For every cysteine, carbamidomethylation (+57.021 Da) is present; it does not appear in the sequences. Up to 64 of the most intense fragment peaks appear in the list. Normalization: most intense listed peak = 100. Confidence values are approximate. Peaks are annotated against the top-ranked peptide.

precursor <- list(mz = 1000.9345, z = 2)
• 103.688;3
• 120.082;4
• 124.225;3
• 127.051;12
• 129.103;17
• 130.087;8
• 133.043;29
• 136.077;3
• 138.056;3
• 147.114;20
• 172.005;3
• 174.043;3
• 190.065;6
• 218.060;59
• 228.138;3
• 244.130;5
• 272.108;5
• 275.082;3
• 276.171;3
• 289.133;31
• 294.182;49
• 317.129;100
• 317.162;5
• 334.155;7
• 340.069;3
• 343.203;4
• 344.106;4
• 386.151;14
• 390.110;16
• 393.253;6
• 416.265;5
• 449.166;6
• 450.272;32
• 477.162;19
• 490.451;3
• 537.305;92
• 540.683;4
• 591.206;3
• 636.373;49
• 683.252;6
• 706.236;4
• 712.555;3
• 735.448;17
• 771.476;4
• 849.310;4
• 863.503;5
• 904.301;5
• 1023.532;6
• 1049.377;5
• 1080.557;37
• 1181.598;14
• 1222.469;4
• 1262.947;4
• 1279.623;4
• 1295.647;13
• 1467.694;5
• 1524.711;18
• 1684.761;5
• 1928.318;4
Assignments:
147.114: y1 +K
294.182: y2 +F
393.253: y3 +V
450.272: y4 +G
537.305: y5 +S
636.373: y6 +V
735.448: y7 +V
863.503: y8 +Q
1023.532: y9 +C
1080.557: y10 +G
1181.598: y11 +T
1295.647: y12 +N
1467.694: y14 +GD
1524.711: y15 +G
1684.761: y16 +C
218.060: b2 +CG
317.129: b3 +V
477.162: b4 +C
591.206: b6 +GG
706.236: b7 +D
129.103: y1-H2O
130.087: y1-NH3
276.171: y2-H2O
904.301: b9-NH3
133.043: a1
190.065: a2
289.133: a3
449.166: a4
244.130: VSG internal
275.082: CGG internal
390.110: CGGD internal
120.082: immonium F
Leading candidate: CGVCGGDNTGCQVVSGVFK [99%]
Elemental formula: C80H129N25O29S3
Calculated monoisotopic mass: 1999.8550 Da
Precursor mass error: -0.3 ppm
Cleavages seen: 17 of 18
Source protein: Thrombospondin type-1 domain-containing protein 4 (THSD4, Q6ZMP0)
Precursor neutral mass: 1999.854 Da
Order taken from the database: C1-G2

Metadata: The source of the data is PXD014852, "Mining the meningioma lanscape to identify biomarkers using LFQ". Sample organism: Homo sapiens. The proteins were cleaved with trypsin. Recorded with HCD fragmentation (instrument: Q Exactive).